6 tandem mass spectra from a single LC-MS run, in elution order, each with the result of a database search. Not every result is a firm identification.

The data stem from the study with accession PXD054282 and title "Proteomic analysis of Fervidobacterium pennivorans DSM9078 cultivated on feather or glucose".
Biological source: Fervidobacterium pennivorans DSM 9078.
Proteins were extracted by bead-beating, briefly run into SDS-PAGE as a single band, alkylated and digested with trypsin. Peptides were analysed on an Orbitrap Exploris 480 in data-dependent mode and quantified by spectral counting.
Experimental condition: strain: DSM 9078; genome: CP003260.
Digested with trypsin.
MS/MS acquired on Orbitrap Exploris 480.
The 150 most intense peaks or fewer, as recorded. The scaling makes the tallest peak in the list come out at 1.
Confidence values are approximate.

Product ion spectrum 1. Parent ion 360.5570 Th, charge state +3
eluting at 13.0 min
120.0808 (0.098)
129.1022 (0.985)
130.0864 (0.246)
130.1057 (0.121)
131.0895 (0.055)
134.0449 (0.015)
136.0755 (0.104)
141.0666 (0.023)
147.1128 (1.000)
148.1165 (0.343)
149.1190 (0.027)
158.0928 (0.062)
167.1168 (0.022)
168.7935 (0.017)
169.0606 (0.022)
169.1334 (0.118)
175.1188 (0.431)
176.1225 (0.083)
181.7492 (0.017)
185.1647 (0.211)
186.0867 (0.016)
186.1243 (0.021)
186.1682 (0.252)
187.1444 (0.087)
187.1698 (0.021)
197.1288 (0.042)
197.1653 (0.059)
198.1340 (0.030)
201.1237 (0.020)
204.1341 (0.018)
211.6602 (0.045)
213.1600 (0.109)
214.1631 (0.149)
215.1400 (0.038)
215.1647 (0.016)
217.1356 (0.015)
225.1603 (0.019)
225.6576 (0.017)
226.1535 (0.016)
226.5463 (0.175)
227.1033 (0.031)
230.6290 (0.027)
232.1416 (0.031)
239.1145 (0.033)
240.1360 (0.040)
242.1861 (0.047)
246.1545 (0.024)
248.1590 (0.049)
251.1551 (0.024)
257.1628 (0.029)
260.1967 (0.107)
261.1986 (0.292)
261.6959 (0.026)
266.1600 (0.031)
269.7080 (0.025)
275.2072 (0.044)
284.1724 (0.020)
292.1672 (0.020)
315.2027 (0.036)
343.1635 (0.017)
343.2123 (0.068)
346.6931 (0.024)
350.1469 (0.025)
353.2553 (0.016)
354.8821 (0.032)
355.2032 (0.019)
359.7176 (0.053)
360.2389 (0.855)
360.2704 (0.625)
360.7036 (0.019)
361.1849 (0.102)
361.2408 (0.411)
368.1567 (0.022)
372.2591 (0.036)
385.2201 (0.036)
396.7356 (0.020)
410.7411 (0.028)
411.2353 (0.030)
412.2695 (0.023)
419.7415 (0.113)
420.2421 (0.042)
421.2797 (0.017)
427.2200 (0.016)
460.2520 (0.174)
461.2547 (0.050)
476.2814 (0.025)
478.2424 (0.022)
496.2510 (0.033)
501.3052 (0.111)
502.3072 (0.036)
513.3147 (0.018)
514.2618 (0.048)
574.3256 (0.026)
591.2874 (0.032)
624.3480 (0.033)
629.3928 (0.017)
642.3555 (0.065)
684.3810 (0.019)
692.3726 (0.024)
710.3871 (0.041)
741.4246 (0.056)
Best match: KLPVETHKK
Chance of being right: 0.99
Molecular formula: C49H86N14O13 | Precursor mass error: -0.7 ppm | Intensity explained: 33% | Protein match: Transketolase (Ferpe_1960, H9UER5)
What each peak is: [(147.1128, "y1"), (275.2072, "y2"), (412.2695, "y3"), (513.3147, "y4"), (257.1628, "y4++"), (642.3555, "y5"), (741.4246, "y6"), (419.7415, "y7++"), (476.2814, "y8++"), (242.1861, "b2"), (129.1022, "y1-H2O"), (130.0864, "y1-NH3"), (624.3480, "y5-H2O"), (410.7411, "y7-H2O++"), (225.1603, "b2-NH3"), (421.2797, "b4-NH3"), (354.8821, "p-NH3+++"), (350.1469, "internal-ETH-H2O"), (368.1567, "internal-ETH"), (427.2200, "internal-PVET"), (496.2510, "internal-ETHK"), (692.3726, "internal-PVETHK"), (130.1057, "y1-H2O iso1"), (131.0895, "y1-NH3 iso1"), (420.2421, "y7++ iso1")]

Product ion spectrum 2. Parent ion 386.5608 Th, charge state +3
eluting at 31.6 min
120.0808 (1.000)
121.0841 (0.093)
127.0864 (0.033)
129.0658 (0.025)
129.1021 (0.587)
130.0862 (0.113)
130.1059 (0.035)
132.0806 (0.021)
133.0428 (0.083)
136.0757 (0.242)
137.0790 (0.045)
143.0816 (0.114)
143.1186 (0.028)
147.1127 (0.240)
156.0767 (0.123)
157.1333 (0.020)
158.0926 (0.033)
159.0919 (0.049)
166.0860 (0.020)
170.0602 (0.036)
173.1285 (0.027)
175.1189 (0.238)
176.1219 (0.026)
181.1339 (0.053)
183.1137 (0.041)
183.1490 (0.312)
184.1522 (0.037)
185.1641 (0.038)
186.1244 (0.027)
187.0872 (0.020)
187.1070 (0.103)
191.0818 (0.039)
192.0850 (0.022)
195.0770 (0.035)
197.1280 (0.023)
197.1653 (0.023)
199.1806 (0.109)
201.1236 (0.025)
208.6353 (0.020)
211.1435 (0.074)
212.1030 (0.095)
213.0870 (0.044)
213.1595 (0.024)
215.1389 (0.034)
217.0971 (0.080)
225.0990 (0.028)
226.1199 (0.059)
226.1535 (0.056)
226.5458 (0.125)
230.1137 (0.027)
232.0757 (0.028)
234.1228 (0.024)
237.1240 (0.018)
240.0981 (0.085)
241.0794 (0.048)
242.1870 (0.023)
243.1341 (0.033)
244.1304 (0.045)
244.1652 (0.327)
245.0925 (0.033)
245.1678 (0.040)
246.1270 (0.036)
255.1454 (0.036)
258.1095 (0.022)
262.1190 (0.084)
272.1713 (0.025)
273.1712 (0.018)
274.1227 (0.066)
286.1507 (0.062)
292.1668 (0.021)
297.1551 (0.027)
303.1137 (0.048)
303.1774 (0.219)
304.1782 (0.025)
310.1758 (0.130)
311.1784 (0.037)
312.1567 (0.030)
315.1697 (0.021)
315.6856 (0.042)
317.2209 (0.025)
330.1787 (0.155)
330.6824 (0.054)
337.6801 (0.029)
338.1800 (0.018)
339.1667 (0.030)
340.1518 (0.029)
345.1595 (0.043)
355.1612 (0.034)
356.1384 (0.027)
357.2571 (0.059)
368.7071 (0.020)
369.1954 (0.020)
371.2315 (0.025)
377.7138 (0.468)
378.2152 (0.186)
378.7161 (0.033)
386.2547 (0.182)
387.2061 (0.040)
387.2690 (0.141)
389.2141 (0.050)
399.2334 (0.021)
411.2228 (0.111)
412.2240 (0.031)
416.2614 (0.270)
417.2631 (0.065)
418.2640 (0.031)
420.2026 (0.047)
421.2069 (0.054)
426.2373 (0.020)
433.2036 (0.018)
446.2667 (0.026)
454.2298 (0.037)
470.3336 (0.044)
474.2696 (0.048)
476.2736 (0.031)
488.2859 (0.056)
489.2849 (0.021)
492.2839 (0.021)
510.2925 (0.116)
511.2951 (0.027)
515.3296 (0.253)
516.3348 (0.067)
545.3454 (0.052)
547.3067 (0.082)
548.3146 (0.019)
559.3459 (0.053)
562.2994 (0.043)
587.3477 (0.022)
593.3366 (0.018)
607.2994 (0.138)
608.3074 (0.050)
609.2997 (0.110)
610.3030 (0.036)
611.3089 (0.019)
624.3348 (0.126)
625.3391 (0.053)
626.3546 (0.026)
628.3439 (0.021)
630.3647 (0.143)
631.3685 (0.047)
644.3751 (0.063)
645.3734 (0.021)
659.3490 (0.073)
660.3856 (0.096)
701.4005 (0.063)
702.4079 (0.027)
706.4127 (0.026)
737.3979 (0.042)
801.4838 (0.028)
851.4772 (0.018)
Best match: no peptide assigned

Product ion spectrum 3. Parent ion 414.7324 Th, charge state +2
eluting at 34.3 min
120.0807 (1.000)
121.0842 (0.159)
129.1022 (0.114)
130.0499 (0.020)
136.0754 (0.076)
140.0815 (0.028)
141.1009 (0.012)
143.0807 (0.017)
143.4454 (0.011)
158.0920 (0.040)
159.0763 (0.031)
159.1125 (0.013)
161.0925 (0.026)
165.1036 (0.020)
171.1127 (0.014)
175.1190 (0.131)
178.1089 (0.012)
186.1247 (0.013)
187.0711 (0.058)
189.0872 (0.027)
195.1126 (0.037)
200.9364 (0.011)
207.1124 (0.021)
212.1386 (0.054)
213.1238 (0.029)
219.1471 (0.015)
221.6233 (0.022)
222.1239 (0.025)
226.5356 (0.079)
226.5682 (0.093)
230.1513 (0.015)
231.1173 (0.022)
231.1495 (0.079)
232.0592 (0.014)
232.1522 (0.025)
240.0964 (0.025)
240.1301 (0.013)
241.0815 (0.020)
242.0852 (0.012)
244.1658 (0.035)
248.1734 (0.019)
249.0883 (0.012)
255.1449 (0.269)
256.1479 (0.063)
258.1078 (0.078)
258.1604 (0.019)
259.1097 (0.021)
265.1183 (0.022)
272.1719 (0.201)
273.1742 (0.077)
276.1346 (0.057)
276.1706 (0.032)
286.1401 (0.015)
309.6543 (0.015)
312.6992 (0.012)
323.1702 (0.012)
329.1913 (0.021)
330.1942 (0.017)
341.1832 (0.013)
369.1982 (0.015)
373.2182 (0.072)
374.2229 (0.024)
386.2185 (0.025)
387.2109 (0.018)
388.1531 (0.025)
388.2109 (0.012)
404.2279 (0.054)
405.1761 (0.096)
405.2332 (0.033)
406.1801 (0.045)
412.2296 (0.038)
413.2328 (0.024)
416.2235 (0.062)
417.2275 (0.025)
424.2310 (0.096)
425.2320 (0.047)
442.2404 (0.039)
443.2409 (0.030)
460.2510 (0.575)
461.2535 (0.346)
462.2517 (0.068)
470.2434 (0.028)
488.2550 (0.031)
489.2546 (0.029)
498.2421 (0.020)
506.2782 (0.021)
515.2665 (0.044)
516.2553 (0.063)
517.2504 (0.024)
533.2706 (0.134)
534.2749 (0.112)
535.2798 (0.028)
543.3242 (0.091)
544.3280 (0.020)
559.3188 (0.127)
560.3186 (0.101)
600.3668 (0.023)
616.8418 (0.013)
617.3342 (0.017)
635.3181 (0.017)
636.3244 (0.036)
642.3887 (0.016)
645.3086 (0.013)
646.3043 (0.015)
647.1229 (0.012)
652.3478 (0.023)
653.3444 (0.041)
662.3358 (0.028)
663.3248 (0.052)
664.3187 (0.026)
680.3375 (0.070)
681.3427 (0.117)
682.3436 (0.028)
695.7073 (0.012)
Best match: unknown
Several fragments fit a peptide of similar m/z: KFQEFVSTPR/3 at m/z 413.56, with y1 175.1190, y2 272.1719, b2 276.1706, y3 373.2182, b3 404.2279, y4 460.2510, b4 533.2706, y5 559.3188, b5 680.3375

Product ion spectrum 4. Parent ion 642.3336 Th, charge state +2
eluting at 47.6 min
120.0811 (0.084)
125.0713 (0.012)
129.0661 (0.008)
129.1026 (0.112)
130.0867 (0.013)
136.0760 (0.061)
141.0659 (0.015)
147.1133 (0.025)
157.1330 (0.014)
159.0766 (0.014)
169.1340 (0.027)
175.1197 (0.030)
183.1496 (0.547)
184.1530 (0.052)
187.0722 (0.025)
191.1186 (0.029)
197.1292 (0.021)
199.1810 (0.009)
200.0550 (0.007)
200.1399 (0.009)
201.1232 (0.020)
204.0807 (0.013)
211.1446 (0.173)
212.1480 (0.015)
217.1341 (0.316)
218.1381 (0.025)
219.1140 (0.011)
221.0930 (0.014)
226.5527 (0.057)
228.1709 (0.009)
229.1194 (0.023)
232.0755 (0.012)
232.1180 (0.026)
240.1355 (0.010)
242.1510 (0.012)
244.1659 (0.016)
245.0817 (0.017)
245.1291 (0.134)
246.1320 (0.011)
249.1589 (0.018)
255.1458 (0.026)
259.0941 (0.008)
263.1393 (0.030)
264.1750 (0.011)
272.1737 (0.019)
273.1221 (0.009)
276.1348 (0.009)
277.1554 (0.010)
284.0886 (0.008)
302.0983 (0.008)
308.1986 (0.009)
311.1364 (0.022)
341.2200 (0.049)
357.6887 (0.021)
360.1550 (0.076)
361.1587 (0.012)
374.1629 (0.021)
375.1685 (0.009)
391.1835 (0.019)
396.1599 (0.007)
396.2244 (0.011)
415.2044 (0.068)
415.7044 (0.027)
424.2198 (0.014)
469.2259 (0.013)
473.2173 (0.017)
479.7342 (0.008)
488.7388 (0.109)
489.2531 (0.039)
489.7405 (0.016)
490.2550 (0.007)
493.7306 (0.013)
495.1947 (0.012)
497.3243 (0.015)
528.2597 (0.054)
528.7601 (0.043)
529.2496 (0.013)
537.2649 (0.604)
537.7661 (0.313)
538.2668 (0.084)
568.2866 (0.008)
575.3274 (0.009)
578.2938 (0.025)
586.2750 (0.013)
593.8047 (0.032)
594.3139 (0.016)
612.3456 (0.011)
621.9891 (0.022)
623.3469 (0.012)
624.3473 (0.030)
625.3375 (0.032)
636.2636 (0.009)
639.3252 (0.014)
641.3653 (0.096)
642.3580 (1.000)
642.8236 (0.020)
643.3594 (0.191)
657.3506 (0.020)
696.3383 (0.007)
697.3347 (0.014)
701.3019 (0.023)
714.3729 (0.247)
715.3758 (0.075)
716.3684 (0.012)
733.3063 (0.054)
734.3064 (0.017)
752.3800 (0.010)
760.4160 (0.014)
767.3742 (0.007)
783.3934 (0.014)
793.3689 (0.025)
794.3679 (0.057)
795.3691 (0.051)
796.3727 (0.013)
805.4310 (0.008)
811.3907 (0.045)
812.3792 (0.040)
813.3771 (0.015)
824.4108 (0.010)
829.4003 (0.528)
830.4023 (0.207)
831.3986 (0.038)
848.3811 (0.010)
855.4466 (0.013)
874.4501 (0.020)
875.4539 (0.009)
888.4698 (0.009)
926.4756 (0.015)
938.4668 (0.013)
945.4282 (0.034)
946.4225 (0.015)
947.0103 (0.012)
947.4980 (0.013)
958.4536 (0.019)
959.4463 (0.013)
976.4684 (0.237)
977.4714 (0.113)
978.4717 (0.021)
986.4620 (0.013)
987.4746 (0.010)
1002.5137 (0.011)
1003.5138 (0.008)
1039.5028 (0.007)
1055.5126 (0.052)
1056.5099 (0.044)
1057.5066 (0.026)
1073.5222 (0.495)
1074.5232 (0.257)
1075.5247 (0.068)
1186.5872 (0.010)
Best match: no reliable match

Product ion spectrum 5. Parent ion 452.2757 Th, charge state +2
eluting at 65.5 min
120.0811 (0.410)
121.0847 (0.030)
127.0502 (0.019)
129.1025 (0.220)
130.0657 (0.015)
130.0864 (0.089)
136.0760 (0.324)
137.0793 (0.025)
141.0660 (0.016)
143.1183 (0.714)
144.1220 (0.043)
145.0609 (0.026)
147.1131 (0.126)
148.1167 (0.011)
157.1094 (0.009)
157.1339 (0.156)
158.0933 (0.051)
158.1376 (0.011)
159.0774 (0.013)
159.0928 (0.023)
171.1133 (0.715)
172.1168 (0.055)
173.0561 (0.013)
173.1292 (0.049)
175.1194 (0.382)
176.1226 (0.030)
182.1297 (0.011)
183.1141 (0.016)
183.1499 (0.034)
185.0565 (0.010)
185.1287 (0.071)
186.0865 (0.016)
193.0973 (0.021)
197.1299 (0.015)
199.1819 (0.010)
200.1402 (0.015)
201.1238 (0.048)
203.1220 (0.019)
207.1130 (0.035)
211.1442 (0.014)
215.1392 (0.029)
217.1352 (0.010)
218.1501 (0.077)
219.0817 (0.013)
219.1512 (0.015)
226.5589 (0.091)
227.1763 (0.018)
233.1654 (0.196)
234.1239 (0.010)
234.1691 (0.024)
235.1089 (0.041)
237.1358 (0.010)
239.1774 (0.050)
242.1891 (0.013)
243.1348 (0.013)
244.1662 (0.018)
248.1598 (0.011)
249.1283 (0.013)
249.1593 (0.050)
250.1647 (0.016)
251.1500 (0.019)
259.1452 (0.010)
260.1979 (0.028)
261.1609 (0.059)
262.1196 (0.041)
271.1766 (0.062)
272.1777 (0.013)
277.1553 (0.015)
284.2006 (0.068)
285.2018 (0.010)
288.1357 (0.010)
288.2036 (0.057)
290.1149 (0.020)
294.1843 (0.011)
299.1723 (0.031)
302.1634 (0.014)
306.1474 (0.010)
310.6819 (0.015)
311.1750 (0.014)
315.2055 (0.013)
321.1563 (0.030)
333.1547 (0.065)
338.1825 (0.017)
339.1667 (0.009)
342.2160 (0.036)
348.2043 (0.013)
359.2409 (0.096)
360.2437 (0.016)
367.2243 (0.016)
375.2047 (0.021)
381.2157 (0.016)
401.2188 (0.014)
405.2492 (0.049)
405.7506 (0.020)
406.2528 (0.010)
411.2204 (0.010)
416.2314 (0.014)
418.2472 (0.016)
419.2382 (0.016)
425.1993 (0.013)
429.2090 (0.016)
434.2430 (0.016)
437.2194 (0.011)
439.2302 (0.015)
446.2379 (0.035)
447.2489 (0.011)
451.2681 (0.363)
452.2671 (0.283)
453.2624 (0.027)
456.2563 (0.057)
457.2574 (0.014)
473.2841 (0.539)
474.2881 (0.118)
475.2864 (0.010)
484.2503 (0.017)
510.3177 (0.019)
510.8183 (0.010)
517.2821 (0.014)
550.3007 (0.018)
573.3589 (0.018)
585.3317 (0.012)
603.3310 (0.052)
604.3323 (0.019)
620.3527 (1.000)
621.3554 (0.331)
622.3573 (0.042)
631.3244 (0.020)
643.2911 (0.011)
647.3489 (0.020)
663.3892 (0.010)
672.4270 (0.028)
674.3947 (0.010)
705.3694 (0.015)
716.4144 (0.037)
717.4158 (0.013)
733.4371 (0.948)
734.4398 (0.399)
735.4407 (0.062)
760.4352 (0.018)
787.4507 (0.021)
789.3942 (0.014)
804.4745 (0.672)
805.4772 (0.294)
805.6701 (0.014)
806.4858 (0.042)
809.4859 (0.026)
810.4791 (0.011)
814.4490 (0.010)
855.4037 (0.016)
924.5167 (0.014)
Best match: VALFNALR
Chance of being right: 0.98
Molecular formula: C42H70N12O10 | Precursor mass error: +3.4 ppm | Intensity explained: 72% | Protein match: HEAT repeat-containing protein (Ferpe_1712, H9UE25)
What each peak is: [(175.1194, "y1"), (288.2036, "y2"), (359.2409, "y3"), (473.2841, "y4"), (620.3527, "y5"), (310.6819, "y5++"), (733.4371, "y6"), (367.2243, "y6++"), (804.4745, "y7"), (171.1133, "b2"), (284.2006, "b3"), (157.1094, "y1-H2O"), (158.0933, "y1-NH3"), (271.1766, "y2-NH3"), (342.2160, "y3-NH3"), (456.2563, "y4-NH3"), (603.3310, "y5-NH3"), (302.1634, "y5-NH3++"), (716.4144, "y6-NH3"), (787.4507, "y7-NH3"), (143.1183, "a2"), (157.1339, "internal-AL-CO"), (185.1287, "internal-AL"), (186.0865, "internal-NA"), (233.1654, "internal-LF-CO"), (234.1239, "internal-FN-CO"), (261.1609, "internal-LF"), (262.1196, "internal-FN"), (299.1723, "internal-NAL"), (333.1547, "internal-FNA"), (375.2047, "internal-LFN"), (446.2379, "internal-ALFN"), (120.0811, "immonium F"), (121.0847, "immonium F iso1"), (144.1220, "a2 iso1"), (158.1376, "internal-AL-CO iso1"), (172.1168, "b2 iso1"), (176.1226, "y1 iso1"), (234.1691, "internal-LF-CO iso1"), (272.1777, "y2-NH3 iso1"), (285.2018, "b3 iso1"), (360.2437, "y3 iso1"), (457.2574, "y4-NH3 iso1"), (474.2881, "y4 iso1"), (604.3323, "y5-NH3 iso1"), (621.3554, "y5 iso1"), (622.3573, "y5 iso2"), (717.4158, "y6-NH3 iso1"), (734.4398, "y6 iso1"), (735.4407, "y6 iso2"), (805.4772, "y7 iso1"), (806.4858, "y7 iso2")]

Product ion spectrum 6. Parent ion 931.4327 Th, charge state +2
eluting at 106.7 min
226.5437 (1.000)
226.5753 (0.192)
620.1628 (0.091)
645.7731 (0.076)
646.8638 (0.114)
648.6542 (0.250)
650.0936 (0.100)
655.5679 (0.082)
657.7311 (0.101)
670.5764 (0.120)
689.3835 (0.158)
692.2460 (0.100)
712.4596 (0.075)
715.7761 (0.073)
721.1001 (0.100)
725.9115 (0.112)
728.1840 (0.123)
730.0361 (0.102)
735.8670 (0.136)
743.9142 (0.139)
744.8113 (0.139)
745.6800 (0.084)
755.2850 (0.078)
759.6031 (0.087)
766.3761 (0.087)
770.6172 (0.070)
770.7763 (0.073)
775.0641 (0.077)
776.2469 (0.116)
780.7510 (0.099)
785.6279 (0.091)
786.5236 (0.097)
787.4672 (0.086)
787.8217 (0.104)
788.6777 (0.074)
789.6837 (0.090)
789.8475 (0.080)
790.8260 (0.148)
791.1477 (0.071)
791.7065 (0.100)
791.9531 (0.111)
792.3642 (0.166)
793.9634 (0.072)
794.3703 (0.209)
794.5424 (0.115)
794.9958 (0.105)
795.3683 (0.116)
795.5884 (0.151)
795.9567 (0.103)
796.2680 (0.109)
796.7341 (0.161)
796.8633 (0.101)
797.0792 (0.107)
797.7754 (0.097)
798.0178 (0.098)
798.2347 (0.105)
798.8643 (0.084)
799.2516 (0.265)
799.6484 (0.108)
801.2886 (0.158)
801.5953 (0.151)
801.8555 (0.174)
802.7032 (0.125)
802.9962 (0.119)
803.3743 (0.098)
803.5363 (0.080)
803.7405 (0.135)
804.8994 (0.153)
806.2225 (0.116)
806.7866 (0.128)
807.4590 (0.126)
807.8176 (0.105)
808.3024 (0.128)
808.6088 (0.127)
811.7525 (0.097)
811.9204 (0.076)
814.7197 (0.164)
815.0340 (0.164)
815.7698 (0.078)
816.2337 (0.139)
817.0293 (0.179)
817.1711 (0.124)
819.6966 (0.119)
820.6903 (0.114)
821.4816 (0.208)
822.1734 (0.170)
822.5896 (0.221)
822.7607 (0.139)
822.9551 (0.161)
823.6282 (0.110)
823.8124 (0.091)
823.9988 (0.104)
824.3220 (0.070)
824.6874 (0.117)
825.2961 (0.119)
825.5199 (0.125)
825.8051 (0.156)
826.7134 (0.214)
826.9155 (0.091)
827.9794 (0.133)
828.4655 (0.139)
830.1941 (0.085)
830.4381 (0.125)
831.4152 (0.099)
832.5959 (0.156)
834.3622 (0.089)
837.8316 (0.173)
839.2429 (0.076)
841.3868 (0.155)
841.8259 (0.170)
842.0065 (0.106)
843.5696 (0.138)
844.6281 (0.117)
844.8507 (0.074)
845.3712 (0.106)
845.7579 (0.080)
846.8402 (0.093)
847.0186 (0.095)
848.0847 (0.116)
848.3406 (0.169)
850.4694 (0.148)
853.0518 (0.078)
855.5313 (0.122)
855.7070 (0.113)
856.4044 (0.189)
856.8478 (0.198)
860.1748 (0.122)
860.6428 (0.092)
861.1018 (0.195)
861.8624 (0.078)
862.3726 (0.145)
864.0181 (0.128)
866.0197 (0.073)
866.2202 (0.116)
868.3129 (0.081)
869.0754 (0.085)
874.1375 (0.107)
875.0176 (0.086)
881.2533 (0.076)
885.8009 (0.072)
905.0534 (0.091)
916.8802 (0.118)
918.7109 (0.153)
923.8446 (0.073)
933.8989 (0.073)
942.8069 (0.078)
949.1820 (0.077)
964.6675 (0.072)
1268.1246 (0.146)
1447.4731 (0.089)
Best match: no peptide assigned